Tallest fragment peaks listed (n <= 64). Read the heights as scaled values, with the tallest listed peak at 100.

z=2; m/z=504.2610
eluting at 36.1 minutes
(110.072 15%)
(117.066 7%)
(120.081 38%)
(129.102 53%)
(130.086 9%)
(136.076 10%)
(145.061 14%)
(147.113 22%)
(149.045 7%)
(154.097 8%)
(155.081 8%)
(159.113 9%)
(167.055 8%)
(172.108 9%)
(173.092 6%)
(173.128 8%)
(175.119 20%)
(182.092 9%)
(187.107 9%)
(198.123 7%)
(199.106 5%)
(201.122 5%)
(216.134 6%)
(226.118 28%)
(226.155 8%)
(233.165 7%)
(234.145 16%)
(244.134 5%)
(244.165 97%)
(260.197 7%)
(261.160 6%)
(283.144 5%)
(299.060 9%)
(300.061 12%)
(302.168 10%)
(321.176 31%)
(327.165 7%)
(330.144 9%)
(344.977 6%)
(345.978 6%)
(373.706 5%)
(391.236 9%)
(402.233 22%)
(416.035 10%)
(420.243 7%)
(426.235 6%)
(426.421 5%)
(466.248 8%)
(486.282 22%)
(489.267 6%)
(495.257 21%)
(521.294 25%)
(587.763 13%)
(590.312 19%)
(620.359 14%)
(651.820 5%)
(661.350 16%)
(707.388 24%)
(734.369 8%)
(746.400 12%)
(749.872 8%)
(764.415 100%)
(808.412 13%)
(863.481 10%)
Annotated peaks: 147.113 (y1), 234.145 (y2), 402.233 (y4), 489.267 (y5), 590.312 (y6), 661.350 (y7), 808.412 (y8), 129.102 (y1-H2O), 130.086 (y1-NH3), 216.134 (y2-H2O), 182.092 (b2-H2O), 330.144 (b3-NH3), 172.108 (a2), 495.257 (precursor-H2O^2+), 120.081 (imm(F))
ID: QAFATSPASK
Reliability: 0.99
Next best: none close
Modified residues: none
Elemental formula: C44H70N12O15
Backbone bonds with an ion: 7 of 9
Neutral mass: 1006.507 Da
Order not fixed by the main ion series: Q1-A2, P7-A8
Probable second peptide in the scan: GSVGSVTVSSK (2+), giving 145.061 (b2), 321.176 (y3), 420.243 (y4), 521.294 (y5), 620.359 (y6), 707.388 (y7), 764.415 (y8), 863.481 (y9)

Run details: Taxonomy: Mus musculus. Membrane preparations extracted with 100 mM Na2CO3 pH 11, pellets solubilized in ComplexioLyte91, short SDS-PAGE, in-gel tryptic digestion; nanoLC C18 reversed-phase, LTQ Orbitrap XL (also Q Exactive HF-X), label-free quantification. Sample details: genotype: wild type; material: spleen; extract: integral membrane fraction (carbonate-extracted); time: adult. Protease used: trypsin.